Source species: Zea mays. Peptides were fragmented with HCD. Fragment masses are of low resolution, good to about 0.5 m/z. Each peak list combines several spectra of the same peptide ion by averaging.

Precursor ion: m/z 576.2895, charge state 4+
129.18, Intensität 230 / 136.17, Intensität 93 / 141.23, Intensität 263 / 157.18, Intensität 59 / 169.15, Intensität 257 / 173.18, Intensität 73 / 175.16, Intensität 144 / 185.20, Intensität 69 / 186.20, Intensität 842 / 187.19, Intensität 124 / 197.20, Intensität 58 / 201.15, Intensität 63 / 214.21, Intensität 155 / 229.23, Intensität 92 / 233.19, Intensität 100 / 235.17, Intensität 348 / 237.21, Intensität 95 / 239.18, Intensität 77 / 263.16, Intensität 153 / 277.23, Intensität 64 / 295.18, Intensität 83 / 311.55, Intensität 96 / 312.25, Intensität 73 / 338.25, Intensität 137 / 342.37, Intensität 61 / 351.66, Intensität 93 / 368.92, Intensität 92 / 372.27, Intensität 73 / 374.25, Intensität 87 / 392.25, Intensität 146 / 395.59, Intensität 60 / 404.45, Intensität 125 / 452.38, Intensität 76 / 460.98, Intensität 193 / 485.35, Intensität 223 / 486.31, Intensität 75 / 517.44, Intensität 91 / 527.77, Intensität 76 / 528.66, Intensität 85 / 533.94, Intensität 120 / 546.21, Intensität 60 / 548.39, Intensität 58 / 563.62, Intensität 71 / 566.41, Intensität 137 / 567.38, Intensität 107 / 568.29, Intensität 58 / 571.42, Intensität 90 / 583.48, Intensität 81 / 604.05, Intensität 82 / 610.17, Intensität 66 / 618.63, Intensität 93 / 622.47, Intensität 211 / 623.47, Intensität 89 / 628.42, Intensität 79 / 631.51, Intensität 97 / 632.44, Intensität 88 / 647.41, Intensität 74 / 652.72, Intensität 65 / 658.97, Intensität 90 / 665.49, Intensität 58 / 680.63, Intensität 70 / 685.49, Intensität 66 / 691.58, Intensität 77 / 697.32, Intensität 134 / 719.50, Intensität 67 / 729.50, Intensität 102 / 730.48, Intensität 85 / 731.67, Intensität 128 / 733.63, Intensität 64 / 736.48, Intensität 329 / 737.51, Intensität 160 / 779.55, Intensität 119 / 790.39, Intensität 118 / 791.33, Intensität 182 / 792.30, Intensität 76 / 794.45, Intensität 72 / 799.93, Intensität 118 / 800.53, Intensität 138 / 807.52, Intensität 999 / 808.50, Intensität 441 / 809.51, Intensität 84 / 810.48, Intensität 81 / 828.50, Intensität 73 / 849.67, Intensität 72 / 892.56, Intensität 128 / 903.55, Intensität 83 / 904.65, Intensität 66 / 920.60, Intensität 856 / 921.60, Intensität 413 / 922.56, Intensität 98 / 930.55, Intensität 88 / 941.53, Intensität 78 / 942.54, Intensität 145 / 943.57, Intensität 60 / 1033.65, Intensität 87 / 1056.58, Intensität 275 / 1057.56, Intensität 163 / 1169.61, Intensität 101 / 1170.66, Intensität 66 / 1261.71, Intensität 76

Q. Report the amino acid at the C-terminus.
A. Arginine, written R.

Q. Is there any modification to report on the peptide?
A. None to report.

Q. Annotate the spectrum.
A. [(136.17, "Y immonium"), (157.18, "y1-H2O"), (175.16, "y1"), (186.20, "a2"), (197.20, "b2-NH3"), (214.21, "b2"), (338.25, "y2"), (368.92, "y5^2+"), (404.45, "y6^2+"), (460.98, "y7^2+"), (485.35, "y3"), (486.31, "y3 isotope"), (517.44, "y8^2+"), (622.47, "y4"), (623.47, "y4 isotope"), (631.51, "y10^2+"), (719.50, "y5-NH3"), (731.67, "y12^2+"), (736.48, "y5"), (737.51, "y5 isotope"), (799.93, "y13^2+"), (807.52, "y6"), (808.50, "y6 isotope"), (849.67, "y14^2+"), (903.55, "y7-NH3"), (920.60, "y7"), (921.60, "y7 isotope"), (942.54, "b8"), (943.57, "b8 isotope"), (1033.65, "y8"), (1261.71, "y10")]

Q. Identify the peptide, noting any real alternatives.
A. NVDFEVHTVNNIIANHFYR
Match probability: 99%